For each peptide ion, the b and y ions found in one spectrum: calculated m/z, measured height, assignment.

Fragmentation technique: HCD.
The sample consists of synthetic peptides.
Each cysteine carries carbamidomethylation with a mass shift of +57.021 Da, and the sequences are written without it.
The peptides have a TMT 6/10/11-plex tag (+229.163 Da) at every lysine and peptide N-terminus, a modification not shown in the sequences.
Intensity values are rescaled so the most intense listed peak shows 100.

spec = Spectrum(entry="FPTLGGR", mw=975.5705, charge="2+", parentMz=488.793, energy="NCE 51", peak_mz=[377.24, 175.12, 600.35, 575.34, 402.25, 289.16, 503.29, 232.14, 474.29], abundance=[100, 65, 27, 25, 19, 15, 15, 10, 10], annotation=["b1", "y1", "y6", "b3", "y4", "y3", "y5", "y2", "b2"])

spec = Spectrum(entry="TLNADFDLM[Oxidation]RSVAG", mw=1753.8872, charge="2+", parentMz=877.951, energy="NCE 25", peak_mz=[744.41, 749.40, 1006.50, 1011.49, 804.92, 840.43, 331.22, 711.87, 444.30, 558.34], abundance=[100, 86, 86, 71, 57, 57, 29, 29, 14, 14], annotation=["b5", "y7", "b7", "y9", "b12++", "b13++", "b1", "b10++", "b2", "b3"])

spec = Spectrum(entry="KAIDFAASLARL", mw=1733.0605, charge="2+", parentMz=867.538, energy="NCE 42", peak_mz=[848.50, 552.84, 587.43, 588.36, 886.58, 631.88, 658.47, 359.24, 1147.65, 1104.68, 963.53, 771.55, 1033.64, 472.32, 701.43, 1262.75, 288.20, 1175.72, 559.36, 688.42, 723.94, 132.10, 801.99], abundance=[100, 72, 54, 53, 52, 39, 24, 16, 16, 15, 14, 11, 11, 9, 9, 9, 8, 8, 6, 5, 3, 2, 2], annotation=["y8", "b6++", "b1", "b7++", "b4", "b8++", "b2", "y3", "y11", "b6", "y9", "b3", "b5", "y4", "y7", "b8", "y2", "b7", "y5", "b9++", "b10++", "y1", "b11++"])

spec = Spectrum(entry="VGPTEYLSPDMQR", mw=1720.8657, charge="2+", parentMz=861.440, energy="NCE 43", peak_mz=[434.22, 175.12, 329.24, 713.40, 386.26, 876.47, 646.30, 1009.48, 1393.64, 303.18, 367.17, 733.33, 584.36, 989.55, 846.41, 1076.58, 549.24, 1288.66, 1138.52, 1336.62, 483.31, 1239.57], abundance=[100, 53, 52, 40, 27, 23, 15, 11, 11, 10, 10, 9, 8, 8, 7, 5, 4, 4, 3, 3, 1, 1], annotation=["y3", "y1", "b1", "b5", "b2", "b6", "y5", "y8", "y12", "y2", "y6++", "y6", "b4", "b7", "y7", "b8", "y4", "b10", "y9", "y11", "b3", "y10"])

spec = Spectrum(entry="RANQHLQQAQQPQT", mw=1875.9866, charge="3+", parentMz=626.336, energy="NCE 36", peak_mz=[702.89, 603.34, 638.86, 539.31, 766.92, 345.18, 418.74, 475.28, 248.12, 836.47, 949.55, 699.41, 1077.61, 120.07, 386.27, 571.35, 350.21, 473.24, 1205.67, 1276.71, 1404.77], abundance=[100, 95, 82, 73, 63, 61, 33, 30, 10, 9, 9, 6, 6, 4, 4, 3, 2, 2, 2, 2, 2], annotation=["b10++", "b8++", "b9++", "b7++", "b11++", "y3", "b5++", "b6++", "y2", "b5", "b6", "b4", "b7", "y1", "b1", "b3", "b4++", "y4", "b8", "b9", "b10"])

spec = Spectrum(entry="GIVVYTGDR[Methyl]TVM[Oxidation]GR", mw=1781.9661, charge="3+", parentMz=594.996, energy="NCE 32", peak_mz=[598.41, 375.21, 499.34, 1034.57, 761.48, 400.28, 175.12, 579.29, 702.91, 602.85, 287.19, 232.14, 804.93, 692.36, 776.42, 642.82, 653.37, 749.41, 862.52, 379.18, 478.24, 748.90, 461.23], abundance=[100, 86, 60, 31, 28, 24, 23, 21, 17, 15, 13, 12, 12, 10, 10, 8, 6, 6, 5, 4, 4, 4, 3], annotation=["b4", "y6++", "b3", "b8", "b5", "b2", "y1", "y5", "b11++", "b9++", "b1", "y2", "b13++", "y12++", "b12++", "y11++", "b10++", "y6", "b6", "y3", "y4", "y13++", "y8++"])

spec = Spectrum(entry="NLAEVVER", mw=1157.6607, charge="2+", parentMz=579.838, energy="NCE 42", peak_mz=[175.12, 657.38, 756.45, 344.21, 528.33, 457.30, 502.30, 702.38, 815.46, 984.56, 403.23, 855.51, 304.16, 631.34], abundance=[100, 90, 40, 35, 29, 23, 20, 14, 10, 10, 8, 8, 7, 7], annotation=["y1", "b4", "b5", "b1", "b3", "b2", "y4", "y6", "y7", "b7", "y3", "b6", "y2", "y5"])